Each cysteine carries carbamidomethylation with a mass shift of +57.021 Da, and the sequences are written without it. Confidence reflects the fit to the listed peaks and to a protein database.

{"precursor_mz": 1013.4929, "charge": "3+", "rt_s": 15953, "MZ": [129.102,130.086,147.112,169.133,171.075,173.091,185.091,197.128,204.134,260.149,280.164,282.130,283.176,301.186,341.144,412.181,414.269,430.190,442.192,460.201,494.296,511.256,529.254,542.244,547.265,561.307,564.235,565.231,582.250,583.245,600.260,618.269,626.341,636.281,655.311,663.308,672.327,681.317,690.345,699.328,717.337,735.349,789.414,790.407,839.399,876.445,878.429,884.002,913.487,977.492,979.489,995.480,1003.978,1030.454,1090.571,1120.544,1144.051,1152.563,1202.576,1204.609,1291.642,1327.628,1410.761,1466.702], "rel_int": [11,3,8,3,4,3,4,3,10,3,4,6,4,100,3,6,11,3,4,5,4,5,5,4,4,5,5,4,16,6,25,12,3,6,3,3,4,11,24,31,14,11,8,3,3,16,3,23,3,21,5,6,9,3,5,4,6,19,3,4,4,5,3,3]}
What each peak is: y1-H2O at 129.102, y1-NH3 at 130.086, y1 at 147.112, internal VP-CO at 169.133, b2-H2O at 171.075, internal PS at 185.091, internal VP at 197.128, y2 at 204.134, y3-H2O at 283.176, y3 at 301.186, y4 at 414.269, b5-H2O at 460.201, internal PSLPV at 494.296, internal PVSEE at 542.244, y5 at 561.307, b7-H2O at 618.269, b7 at 636.281, y6 at 690.345, b8-H2O at 717.337, b8 at 735.349, y7 at 789.414, y8 at 876.445, y9 at 977.492, y19++ at 1003.978, y10 at 1090.571, y22-NH3++ at 1144.051, y22++ at 1152.563, y11 at 1204.609, y12 at 1291.642
Peptide call: STSTTSAVPSLPVSEESSSNLTSVEM[Oxidation]LPGK (firm)
Calculated mass: 3037.4649 Da; Precursor error: -2.6 ppm; Share of listed intensity explained: 60%; Bonds covered: 15 of 29; Protein: Cyclin-T1 (CCNT1, O60563); Protein's organism: Homo sapiens

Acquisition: Source species: Homo sapiens. Recorded for this sample: extract: multidrug inhibitor bead kinase enrichment; method: 2 m monolithic silica-C18 column, Q Exactive. Fragmentation by HCD.